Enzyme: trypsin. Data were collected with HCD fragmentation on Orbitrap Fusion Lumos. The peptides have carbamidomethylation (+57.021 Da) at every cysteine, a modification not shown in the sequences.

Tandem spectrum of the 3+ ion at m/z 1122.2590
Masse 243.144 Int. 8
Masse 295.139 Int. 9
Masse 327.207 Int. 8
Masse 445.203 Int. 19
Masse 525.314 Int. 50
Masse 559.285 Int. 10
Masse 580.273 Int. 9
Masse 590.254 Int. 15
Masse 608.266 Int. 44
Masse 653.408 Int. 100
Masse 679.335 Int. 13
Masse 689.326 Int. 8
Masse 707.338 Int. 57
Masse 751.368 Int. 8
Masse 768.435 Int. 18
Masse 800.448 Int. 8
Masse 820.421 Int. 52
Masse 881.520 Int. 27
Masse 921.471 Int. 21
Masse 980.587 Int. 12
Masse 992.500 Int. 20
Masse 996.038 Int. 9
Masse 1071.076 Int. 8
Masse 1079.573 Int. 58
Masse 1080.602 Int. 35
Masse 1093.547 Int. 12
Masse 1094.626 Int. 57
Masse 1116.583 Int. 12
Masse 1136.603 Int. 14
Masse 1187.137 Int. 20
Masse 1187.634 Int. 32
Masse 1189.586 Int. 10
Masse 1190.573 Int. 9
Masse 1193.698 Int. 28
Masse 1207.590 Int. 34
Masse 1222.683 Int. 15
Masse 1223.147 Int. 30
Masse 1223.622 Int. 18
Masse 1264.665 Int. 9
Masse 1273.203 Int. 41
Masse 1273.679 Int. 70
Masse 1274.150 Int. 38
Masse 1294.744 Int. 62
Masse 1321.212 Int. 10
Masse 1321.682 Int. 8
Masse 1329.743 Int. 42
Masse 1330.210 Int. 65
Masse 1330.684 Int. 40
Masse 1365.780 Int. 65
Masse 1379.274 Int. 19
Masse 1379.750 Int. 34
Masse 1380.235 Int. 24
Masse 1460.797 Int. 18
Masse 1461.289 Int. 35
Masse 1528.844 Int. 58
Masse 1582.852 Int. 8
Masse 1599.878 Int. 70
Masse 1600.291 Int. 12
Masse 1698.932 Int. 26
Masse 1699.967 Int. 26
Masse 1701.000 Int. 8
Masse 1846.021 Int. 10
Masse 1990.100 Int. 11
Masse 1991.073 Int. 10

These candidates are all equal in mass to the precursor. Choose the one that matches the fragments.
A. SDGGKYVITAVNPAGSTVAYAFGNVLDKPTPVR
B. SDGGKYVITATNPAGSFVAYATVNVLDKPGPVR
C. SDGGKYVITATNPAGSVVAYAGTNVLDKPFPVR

Candidate B, SDGGKYVITATNPAGSFVAYATVNVLDKPGPVR. b and y ions matched: 10 for A, 28 for B and 16 for C.

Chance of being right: 99%
Marked peaks:
525.31	y5+
653.41	y6+
327.21	y6++
768.44	y7+
881.52	y8+
980.59	y9+
1094.63	y10+
1193.70	y11+
1294.74	y12+
1365.78	y13+
1528.84	y14+
1599.88	y15+
800.45	y15++
1698.93	y16+
1846.02	y17+
1990.10	y19+
1079.57	y21++
1136.60	y22++
1187.14	y23++
1460.80	y28++
445.20	b5+
608.27	b6+
707.34	b7+
820.42	b8+
921.47	b9+
992.50	b10+
1093.55	b11+
1207.59	b12+
1582.85	y15-NH3+
1071.08	y21-NH3++
1264.67	y25-NH3++
1321.21	y26-NH3++
590.25	b6-H2O+
689.33	b7-H2O+
1189.59	b12-H2O+
1190.57	b12-NH3+
679.34	b14-H2O++
751.37	b16-H2O++
580.27	a6+
1116.58	p-NH3+++
243.14	int(GGK)
559.29	int(PAGSFV)
1187.63	y23++ M+1
1461.29	y28++ M+1